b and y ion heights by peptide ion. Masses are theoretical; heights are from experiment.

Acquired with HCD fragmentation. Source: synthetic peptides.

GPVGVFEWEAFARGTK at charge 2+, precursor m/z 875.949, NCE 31
147.113	80	y1
155.081	324	b2
248.160	25	y2
254.150	221	b3
305.182	67	y3
311.171	293	b4
410.240	370	b5
461.283	69	y4
532.320	137	y5
533.277	24	y9^2
557.308	108	b6
671.333	171	y11^2
679.389	188	y6
686.351	106	b7
720.867	111	y12^2
749.378	495	y13^2
750.426	377	y7
798.912	61	y14^2
802.896	43	b15^2
847.438	114	y15^2
872.430	49	b8
879.468	359	y8
1001.473	48	b9
1065.548	595	y9
1072.510	37	b10
1194.590	500	y10
1341.659	999	y11
1440.727	115	y12
1446.716	31	b13
1497.749	320	y13
1596.817	79	y14
1604.786	21	b15

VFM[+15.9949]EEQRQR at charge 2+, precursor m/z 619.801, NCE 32
175.119	999	y1
247.144	596	b2
294.172	736	y4^2
303.178	477	y2
358.694	579	y5^2
423.215	316	y6^2
496.733	501	y7^2
587.337	335	y4
936.424	208	b7

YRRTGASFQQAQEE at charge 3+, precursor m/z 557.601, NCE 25
148.060	339	y1
277.103	186	y2
320.172	1	b2
353.193	5	b6^2
396.709	11	b7^2
405.162	57	y3
470.243	62	b8^2
476.199	20	y4
476.273	1	b3
534.273	275	b9^2
598.302	556	b10^2
604.257	8	y5
633.821	703	b11^2
697.850	999	b12^2
754.366	47	y13^2
762.371	388	b13^2